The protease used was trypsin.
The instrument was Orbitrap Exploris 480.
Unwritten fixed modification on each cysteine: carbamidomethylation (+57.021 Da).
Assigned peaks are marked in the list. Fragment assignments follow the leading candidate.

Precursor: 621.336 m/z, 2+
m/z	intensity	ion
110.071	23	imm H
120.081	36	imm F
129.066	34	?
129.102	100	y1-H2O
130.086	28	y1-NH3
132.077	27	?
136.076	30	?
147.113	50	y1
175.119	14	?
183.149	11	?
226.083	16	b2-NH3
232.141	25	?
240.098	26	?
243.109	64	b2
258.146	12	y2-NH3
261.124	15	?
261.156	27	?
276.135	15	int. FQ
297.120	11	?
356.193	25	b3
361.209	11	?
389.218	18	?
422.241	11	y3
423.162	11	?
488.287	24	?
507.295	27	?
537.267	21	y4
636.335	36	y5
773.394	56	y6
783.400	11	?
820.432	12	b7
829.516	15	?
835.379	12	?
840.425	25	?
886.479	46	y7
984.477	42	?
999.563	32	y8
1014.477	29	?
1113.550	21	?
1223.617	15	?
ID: NQILHVDFQK 99%
Modifications: none
Calculated mass: 1240.6564 Da
Share of listed intensity explained: 55%
Cleavages seen: 7 of 9
Stretches of unproven order: N1-Q2, F8-Q9